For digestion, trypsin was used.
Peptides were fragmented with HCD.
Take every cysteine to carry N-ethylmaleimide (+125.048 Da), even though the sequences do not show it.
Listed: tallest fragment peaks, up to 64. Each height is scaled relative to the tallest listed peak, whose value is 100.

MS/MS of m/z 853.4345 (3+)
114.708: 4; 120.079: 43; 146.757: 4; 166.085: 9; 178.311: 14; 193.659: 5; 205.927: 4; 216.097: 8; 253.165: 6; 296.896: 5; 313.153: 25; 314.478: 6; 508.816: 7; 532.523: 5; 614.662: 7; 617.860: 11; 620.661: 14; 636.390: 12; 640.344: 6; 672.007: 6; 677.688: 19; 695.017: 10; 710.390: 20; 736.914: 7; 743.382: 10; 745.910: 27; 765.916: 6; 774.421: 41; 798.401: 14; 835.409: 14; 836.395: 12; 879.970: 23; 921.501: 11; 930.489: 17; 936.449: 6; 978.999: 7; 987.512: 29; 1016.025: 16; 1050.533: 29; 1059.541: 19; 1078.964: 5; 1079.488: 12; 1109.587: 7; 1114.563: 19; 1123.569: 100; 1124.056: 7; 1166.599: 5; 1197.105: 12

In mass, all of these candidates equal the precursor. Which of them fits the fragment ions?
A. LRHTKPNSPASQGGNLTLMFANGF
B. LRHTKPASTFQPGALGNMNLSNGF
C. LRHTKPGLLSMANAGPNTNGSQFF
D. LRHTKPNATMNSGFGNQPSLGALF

LRHTKPGLLSMANAGPNTNGSQFF (C).

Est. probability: 99%
Fragment annotation:
ion	m/z
y_1	166.085
y_2	313.153
b_5	636.390
b_9 2+	508.816
b_11 2+	617.860
b_13 2+	710.390
b_14 2+	745.910
b_15 2+	774.421
b_17 2+	879.970
b_18 2+	930.489
b_19 2+	987.512
b_20 2+	1016.025
b_21 2+	1059.541
b_22 2+	1123.569
b_23 2+	1197.105
b_2-NH3	253.165
b_14-H2O 2+	736.914
b_15-NH3 2+	765.916
b_19-NH3 2+	978.999
b_21-H2O 2+	1050.533
b_22-H2O 2+	1114.563
int NT	216.097
Imm-F	120.079